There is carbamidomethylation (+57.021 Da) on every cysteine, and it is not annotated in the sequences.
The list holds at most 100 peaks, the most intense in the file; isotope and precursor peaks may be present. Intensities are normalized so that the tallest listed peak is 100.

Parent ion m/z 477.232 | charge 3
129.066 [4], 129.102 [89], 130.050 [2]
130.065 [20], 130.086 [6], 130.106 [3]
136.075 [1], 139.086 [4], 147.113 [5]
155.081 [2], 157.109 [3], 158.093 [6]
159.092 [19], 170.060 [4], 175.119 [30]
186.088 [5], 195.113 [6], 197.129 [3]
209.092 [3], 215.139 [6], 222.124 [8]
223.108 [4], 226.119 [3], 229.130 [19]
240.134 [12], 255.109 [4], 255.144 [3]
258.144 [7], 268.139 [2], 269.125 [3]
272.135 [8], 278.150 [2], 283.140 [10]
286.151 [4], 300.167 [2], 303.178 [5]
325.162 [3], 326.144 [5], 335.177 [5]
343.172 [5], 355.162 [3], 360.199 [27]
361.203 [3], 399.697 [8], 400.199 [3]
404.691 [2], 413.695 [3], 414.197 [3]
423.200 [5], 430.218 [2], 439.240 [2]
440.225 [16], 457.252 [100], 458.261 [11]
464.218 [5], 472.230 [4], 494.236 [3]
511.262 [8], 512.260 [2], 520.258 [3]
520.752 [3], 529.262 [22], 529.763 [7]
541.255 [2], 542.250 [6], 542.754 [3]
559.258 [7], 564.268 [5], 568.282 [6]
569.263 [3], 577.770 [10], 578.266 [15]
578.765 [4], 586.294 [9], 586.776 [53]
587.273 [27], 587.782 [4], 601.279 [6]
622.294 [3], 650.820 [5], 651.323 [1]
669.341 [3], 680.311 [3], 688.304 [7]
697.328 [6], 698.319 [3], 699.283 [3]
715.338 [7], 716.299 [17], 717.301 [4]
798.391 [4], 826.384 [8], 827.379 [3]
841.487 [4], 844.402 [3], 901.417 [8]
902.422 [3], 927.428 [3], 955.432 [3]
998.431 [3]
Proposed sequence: EKN(deam)RWEEPGQR (almost certain, 99%)
Explained intensity: 60% | Order taken from the database: none
Interpreted peaks: 155.081 [internal-PG], 157.109 [y1-H2O], 158.093 [y1-NH3], 159.092 [W immonium], 175.119 [y1], 186.088 [internal-GQ], 229.130 [y4++], 240.134 [b2-H2O], 258.144 [b2], 272.135 [internal-N(deam)R], 283.140 [internal-PGQ], 286.151 [y2-NH3], 303.178 [y2], 343.172 [y3-NH3], 355.162 [b3-H2O], 360.199 [y3], 361.203 [y3 isotope], 413.695 [b6-H2O++], 414.197 [b6-H2O++ isotope], 439.240 [y4-H2O], 440.225 [y4-NH3], 457.252 [y4], 472.230 [internal-RWE], 511.262 [b4-H2O], 520.258 [y8-H2O++], 520.752 [y8-NH3++], 529.262 [y8++], 529.763 [y8++ isotope], 568.282 [y5-H2O], 569.263 [y5-NH3], 577.770 [y9-H2O++], 578.266 [y9-NH3++], 578.765 [y9-NH3++ isotope], 586.294 [y5], 586.776 [y9++], 587.273 [y9++ isotope], 650.820 [y10++], 651.323 [y10++ isotope], 698.319 [b5-NH3], 715.338 [y6], 826.384 [b6-H2O], 844.402 [b6], 901.417 [y7], 902.422 [y7 isotope], 955.432 [b7-H2O]

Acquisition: The proteins underwent trypsin digestion. Mass spectrometer: Q Exactive.